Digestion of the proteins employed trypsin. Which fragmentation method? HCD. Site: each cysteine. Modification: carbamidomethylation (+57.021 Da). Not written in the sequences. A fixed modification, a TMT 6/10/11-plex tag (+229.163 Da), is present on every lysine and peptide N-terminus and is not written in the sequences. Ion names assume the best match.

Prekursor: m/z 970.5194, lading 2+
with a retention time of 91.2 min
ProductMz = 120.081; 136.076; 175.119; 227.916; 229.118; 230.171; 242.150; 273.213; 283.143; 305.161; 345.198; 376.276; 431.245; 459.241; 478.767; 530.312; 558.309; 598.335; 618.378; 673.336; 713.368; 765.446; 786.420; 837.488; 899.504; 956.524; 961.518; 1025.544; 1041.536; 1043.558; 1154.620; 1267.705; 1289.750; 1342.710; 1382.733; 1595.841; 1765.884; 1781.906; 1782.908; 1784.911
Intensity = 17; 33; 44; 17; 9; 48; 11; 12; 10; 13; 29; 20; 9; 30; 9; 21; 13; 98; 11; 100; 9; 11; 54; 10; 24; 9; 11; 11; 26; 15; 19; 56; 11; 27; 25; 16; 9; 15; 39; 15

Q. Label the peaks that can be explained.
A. y1 = 175.119, y4 = 598.335, y5 = 713.368, y9 = 1041.536, y10 = 1154.620, y11 = 1267.705, y12 = 1382.733, y14 = 1595.841, b1 = 345.198, b2 = 459.241, b3 = 558.309, b4 = 673.336, b5 = 786.420, b6 = 899.504, b7 = 956.524, b8 = 1043.558, b11 = 1342.710, y2-NH3 = 305.161, b8-H2O = 1025.544, a2 = 431.245, a3 = 530.312, parent-H2O^2 = 961.518, int DL = 229.118, immonium F = 120.081, immonium Y = 136.076, intact tag = 230.171

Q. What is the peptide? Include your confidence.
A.
1. DNVDLLGSLADLYFR [almost certain, 99%]

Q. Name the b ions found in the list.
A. b1, b2, b3, b4, b5, b6, b7, b8 and b11.